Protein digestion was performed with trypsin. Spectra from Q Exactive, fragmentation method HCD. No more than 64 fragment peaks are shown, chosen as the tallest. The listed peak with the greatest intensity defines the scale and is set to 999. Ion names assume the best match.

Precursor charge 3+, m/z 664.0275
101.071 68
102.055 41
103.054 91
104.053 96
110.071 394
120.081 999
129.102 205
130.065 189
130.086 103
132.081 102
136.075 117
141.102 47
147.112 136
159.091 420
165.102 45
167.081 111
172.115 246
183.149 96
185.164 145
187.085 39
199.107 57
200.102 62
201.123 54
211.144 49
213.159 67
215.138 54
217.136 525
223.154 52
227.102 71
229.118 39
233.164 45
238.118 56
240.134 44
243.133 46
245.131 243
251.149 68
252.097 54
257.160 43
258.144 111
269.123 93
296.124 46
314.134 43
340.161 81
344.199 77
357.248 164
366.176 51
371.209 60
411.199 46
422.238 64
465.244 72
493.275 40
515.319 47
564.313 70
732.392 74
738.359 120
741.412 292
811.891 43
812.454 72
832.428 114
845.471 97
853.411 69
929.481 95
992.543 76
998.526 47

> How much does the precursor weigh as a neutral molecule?
Take the m/z, subtract 1.00728, multiply what remains by 3, and you get 1989.061 Da.

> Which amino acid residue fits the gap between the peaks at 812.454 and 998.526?
Observed 186.072, residue mass 186.079, matched to tryptophan (W).

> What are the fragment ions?
147.112 y1, 357.248 y3, 515.319 y5, 741.412 y7, 371.209 y7^2, 812.454 y8, 998.526 y9, 258.144 b2, 732.392 b6, 845.471 b7, 992.543 b8, 129.102 y1-18, 130.086 y1-17, 240.134 b2-18, 296.124 int PES-18, 314.134 int PES, 102.055 imm E, 120.081 imm F, 159.091 imm W

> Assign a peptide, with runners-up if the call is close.
KEDLVFIFWAPESAPLK
Est. probability: 99%

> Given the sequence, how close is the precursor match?
The theoretical m/z is 664.0277, which gives an error of -0.2 ppm.

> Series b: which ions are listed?
b2, b6, b7 and b8.

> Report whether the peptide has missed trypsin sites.
After K1; 1 in total.

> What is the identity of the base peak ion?
The peak at m/z 120.081 is assigned to imm F, which represents the immonium ion of phenylalanine.